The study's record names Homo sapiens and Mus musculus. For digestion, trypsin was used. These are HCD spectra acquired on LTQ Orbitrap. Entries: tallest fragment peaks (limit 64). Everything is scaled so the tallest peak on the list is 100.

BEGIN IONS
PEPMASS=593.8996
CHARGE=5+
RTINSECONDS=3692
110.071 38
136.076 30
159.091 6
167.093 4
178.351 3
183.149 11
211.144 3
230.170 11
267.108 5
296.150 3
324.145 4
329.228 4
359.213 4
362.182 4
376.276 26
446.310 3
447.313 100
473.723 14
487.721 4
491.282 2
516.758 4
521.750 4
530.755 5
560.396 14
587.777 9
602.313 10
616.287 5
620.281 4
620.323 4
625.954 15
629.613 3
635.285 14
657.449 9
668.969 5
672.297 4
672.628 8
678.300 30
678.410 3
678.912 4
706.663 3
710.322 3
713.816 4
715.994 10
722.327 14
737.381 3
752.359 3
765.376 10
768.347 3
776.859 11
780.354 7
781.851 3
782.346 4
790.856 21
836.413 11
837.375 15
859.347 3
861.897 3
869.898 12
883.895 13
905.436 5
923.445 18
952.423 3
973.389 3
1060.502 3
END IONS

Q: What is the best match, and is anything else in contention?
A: [TMT6plex]-EWGYASHNGPDHWHELYPIAK[TMT6plex]
Estimated probability: 99%

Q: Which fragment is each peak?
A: 110.071 = immonium H; 136.076 = immonium Y; 159.091 = immonium W; 183.149 = internal PI-CO; 211.144 = internal PI; 230.170 = tag ion; 267.108 = internal HE; 296.150 = internal HW-CO; 324.145 = internal HW; 329.228 = y4 2+; 359.213 = b1; 376.276 = y1; 447.313 = y2; 521.750 = b7-H2O 2+; 530.755 = b7 2+; 560.396 = y3; 587.777 = b8 2+; 602.313 = b3; 616.287 = b9 2+; 635.285 = b14 3+; 657.449 = y4; 678.300 = b15 3+; 713.816 = b11-NH3 2+; 715.994 = b16 3+; 722.327 = b11 2+; 737.381 = a4; 765.376 = b4; 781.851 = b12-H2O 2+; 782.346 = b12-NH3 2+; 790.856 = b12 2+; 836.413 = b5; 883.895 = b13 2+; 905.436 = b6-H2O; 923.445 = b6; 952.423 = b14 2+; 1060.502 = b7

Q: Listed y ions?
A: y1, y2, y3 and y4.

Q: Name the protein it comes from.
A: Carbonic anhydrase 3 (Ca3, P16015, Mus musculus), residues 4 to 24.

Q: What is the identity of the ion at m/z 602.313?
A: The ion b3 gives the peak at m/z 602.313; it corresponds to the first 3 residues (EWG), charge 1+.

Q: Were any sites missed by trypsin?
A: No missed cleavages.